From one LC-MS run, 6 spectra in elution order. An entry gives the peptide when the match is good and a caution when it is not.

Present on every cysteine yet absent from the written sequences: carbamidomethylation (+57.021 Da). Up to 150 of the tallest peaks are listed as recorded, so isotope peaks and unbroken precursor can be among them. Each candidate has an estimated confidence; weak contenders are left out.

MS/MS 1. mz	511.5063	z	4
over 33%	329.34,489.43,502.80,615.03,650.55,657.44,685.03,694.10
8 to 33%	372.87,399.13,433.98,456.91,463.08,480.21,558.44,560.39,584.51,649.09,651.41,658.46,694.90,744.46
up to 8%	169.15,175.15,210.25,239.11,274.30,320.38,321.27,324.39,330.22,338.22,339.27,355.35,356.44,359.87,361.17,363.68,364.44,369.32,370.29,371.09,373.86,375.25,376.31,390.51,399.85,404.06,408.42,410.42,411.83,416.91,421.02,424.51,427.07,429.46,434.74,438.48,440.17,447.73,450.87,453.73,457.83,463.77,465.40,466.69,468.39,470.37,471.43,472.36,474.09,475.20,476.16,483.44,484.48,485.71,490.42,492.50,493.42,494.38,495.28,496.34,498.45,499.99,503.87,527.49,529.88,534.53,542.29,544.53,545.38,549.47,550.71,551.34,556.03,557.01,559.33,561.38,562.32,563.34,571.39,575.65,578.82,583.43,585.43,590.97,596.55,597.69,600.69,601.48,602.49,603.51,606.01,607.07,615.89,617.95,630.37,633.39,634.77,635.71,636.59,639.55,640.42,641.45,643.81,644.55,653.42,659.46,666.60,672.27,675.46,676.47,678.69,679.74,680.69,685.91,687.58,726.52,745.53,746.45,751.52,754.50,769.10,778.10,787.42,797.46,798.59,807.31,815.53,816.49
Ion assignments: 375.25 y_3 +TVR, 489.43 y_4 +N, 560.39 y_5 +A, 657.44 y_6 +P, 329.34 y_6++, 744.46 y_7 +S, 815.53 y_8 +A, 399.13 b_7++, 558.44 b_10++ +N(deam)GF, 615.03 b_11++ +I, 650.55 b_12++ +A, 433.98 b_12+++, 694.10 b_13++ +S, 463.08 b_13+++, 685.03 b_13-H2O++, 372.87 y_7++ or b_10+++, 490.42 y_4 isotope, 561.38 y_5 isotope, 658.46 y_6 isotope, 745.53 y_7 isotope, 816.49 y_8 isotope
Call: HTVYTHGN(deam)GFIASPANTVR (good, 85%)

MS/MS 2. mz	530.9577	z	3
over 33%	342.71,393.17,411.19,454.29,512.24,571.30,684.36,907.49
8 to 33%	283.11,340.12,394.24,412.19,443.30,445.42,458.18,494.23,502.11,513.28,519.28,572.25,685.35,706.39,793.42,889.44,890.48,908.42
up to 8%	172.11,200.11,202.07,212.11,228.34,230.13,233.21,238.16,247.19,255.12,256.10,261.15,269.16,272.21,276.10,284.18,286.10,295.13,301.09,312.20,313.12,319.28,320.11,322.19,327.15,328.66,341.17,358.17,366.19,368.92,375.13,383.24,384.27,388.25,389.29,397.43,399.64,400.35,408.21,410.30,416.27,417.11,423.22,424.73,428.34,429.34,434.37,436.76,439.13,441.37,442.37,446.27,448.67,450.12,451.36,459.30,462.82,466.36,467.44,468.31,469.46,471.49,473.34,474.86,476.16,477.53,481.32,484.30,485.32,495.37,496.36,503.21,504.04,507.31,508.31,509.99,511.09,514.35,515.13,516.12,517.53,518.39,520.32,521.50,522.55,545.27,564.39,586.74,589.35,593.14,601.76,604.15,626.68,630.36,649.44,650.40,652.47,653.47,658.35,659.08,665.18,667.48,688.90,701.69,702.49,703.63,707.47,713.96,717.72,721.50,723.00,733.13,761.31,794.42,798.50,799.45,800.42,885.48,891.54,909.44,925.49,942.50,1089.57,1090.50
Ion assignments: 706.39 y_6, 793.42 y_7 +S, 397.43 y_7++, 907.49 y_8 +N, 454.29 y_8++, 458.18 b_4, 571.30 b_5 +L, 684.36 b_6 +I, 342.71 b_6++, 798.50 b_7 +N, 399.64 b_7++, 443.30 b_8++ +S, 601.76 b_11++ +GFI, 658.35 b_12++ +L, 388.25 y_7-H2O++, 889.44 y_8-H2O, 445.42 y_8-H2O++, 434.37 b_8-H2O++, 462.82 b_9-H2O++, 459.30 b_4 isotope, 572.25 b_5 isotope, 685.35 b_6 isotope, 707.47 y_6 isotope, 794.42 y_7 isotope, 890.48 y_8-H2O isotope, 908.42 y_8 isotope
Call: M(ox)LT(-h2o)NLINSGFILEK (fair, 70%)

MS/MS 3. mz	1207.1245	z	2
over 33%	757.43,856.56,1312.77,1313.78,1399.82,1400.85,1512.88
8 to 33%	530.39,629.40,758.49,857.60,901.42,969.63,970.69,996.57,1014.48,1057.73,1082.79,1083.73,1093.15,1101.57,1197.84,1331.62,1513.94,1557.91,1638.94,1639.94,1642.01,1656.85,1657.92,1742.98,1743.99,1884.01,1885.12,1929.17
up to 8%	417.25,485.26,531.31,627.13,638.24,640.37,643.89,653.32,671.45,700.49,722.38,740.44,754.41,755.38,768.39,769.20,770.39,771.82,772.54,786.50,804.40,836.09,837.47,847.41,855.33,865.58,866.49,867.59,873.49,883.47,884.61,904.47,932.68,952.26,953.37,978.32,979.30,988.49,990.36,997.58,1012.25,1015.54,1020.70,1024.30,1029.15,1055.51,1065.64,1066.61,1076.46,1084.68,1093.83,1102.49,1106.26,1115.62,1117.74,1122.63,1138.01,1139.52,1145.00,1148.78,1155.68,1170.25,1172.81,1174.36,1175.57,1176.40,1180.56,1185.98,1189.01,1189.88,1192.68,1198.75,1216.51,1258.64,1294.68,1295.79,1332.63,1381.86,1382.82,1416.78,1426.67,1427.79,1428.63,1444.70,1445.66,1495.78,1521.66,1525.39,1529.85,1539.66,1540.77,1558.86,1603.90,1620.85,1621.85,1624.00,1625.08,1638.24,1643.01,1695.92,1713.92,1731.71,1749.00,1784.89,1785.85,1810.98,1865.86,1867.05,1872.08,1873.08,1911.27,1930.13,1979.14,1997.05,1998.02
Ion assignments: 417.25 y_3 +LER, 530.39 y_4 +L, 629.40 y_5 +V, 700.49 y_6 +A, 757.43 y_7 +G, 856.56 y_8 +V, 969.63 y_9 +L, 1082.79 y_10 +L, 1197.84 y_11 +D, 1312.77 y_12 +N(deam), 1399.82 y_13 +S, 1512.88 y_14 +L, 1642.01 y_15 +E, 1742.98 y_16 +T, 1872.08 y_17 +E, 1929.17 y_18 +G, 1057.73 y_20++ +GQ, 1093.15 y_21++ +A, 485.26 b_5, 671.45 b_7 +GE, 772.54 b_8 +T, 901.42 b_9 +E, 1014.48 b_10 +L, 1101.57 b_11 +S, 1216.51 b_12 +N(deam), 1331.62 b_13 +D, 1444.70 b_14 +L, 1557.91 b_15 +L, 1656.85 b_16 +V, 1713.92 b_17 +G, 1784.89 b_18 +A, 1884.01 b_19 +V, 1997.05 b_20 +L, 740.44 y_7-NH3, 1295.79 y_12-NH3, 1381.86 y_13-H2O, 1382.82 y_13-NH3, 1624.00 y_15-H2O, 653.32 b_7-H2O, 754.41 b_8-H2O, 883.47 b_9-H2O, 996.57 b_10-H2O, 1426.67 b_14-H2O, 1540.77 b_15-NH3, 1638.94 b_16-H2O, 1695.92 b_17-H2O, 1865.86 b_19-H2O, 873.49 a_9, 531.31 y_4 isotope, 758.49 y_7 isotope, 857.60 y_8 isotope, 884.61 b_9-H2O isotope, 970.69 y_9 isotope, 1015.54 b_10 isotope, 1083.73 y_10 isotope, 1102.49 b_11 isotope, 1198.75 y_11 isotope, 1313.78 y_12 isotope, 1332.63 b_13 isotope, 1400.85 y_13 isotope, 1445.66 b_14 isotope, 1513.94 y_14 isotope, 1558.86 b_15 isotope, 1639.94 b_16-H2O isotope, 1643.01 y_15 isotope, 1657.92 b_16 isotope, 1743.99 y_16 isotope, 1785.85 b_18 isotope, 1873.08 y_17 isotope, 1885.12 b_19 isotope, 1930.13 y_18 isotope, 1998.02 b_20 isotope
Call: LDAGQGETELSN(deam)DLLVGAVLLER (firm, 99%)

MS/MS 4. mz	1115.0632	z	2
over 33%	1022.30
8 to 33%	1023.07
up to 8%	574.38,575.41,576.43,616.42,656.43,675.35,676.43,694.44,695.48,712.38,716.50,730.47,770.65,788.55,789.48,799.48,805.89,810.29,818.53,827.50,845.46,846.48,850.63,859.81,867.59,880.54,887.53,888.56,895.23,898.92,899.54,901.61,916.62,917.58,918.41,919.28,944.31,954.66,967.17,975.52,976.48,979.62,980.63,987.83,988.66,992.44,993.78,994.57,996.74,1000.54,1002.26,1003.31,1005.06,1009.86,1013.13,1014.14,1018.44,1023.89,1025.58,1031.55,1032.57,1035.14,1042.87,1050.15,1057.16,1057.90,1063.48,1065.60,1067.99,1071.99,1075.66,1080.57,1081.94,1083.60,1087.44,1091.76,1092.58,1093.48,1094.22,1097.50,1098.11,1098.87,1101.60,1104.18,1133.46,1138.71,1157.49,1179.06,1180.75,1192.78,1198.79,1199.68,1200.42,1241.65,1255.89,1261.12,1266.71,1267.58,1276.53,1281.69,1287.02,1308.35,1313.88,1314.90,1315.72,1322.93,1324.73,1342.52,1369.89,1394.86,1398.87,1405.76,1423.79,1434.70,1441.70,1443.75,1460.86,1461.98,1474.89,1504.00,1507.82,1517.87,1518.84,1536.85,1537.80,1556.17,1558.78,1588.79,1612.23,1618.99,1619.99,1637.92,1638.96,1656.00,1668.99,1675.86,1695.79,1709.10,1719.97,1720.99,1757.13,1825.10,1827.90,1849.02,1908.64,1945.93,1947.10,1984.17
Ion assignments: 1198.79 y_12, 1022.30 y_20++, 1031.55 b_10, 1013.13 y_20-H2O++, 1032.57 b_10 isotope, 1199.68 y_12 isotope
Call: SVPPETTGFDPLTVLTGGGRPM (good, 90%)

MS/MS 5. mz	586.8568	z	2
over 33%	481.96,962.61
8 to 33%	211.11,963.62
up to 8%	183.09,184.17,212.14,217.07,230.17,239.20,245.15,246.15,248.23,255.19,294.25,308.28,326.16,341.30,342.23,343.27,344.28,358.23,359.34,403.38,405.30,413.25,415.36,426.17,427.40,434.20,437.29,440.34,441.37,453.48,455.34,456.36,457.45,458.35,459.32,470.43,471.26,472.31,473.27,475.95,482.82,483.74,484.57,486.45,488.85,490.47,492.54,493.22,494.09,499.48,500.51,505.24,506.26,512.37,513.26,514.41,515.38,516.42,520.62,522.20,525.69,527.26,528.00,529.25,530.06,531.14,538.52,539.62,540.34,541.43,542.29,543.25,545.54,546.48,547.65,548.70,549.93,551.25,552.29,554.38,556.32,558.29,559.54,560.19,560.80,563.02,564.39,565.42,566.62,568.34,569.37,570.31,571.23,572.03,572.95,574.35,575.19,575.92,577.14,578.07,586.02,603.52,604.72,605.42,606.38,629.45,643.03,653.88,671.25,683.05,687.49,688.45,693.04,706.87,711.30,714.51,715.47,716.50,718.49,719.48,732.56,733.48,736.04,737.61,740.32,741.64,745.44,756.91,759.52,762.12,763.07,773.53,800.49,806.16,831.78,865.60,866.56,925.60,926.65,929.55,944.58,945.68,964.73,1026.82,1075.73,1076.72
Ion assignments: 458.35 y_4, 605.42 y_5 +F, 718.49 y_6 +L, 962.61 y_8 +PF, 481.96 y_8++, 538.52 y_9++ +L, 211.11 b_2 +PL, 568.34 b_5 +PFL, 715.47 b_6 +F, 183.09 a_2, 606.38 y_5 isotope, 716.50 b_6 isotope, 719.48 y_6 isotope, 963.62 y_8 isotope
Call: PLPFLFPLTK (firm, 99%)

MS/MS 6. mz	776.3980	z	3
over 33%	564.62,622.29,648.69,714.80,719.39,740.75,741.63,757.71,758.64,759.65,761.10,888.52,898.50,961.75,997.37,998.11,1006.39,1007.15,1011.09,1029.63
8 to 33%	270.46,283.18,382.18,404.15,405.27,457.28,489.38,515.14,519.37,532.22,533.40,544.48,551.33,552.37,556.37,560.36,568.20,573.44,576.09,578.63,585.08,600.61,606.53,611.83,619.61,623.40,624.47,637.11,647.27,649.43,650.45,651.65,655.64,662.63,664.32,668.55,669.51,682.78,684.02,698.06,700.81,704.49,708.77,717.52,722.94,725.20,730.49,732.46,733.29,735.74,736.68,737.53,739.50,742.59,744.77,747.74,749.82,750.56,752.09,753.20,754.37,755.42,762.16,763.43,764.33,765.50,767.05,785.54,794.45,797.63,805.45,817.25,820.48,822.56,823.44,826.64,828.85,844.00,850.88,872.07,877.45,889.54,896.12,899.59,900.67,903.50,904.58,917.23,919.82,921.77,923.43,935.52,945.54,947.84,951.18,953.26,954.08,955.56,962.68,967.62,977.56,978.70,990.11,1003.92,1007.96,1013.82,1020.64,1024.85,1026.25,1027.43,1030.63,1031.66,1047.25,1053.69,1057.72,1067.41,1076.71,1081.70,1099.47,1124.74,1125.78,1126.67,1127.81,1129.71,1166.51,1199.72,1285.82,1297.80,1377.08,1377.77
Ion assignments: 404.15 y_4, 551.33 y_5 +F, 622.29 y_6 +A, 822.56 y_8 +SL, 1199.72 y_11 +FTE, 648.69 y_12++ +P, 714.80 y_13++ +M, 1006.39 y_18++, 898.50 b_8, 1029.63 b_9 +M, 1126.67 b_10 +P, 961.75 b_17++, 990.11 b_18++ +G, 405.27 y_4 isotope, 623.40 y_6 isotope, 899.59 b_8 isotope, 1030.63 b_9 isotope
Call: TNVPELMIMPFTESLAFGATR with an M+2 precursor (firm, 98%)

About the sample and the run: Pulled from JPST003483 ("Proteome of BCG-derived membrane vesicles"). Organism: Mycobacterium tuberculosis variant bovis BCG. Vesicle proteins (10 µg) separated by 12% SDS-PAGE, Coomassie stained, 4 gel pieces per lane excised, reduced, alkylated, trypsin in-gel digested; nanoLC-MS/MS on Orbitrap Velos Pro with Advance UHPLC. Sample conditions: strain: BCG; material: membrane vesicles; extract: SDS-PAGE in-gel tryptic digest. Digestion enzyme: trypsin. The instrument in this experiment was LTQ Orbitrap Velos Pro. Fragment m/z values are accurate only to about 0.5.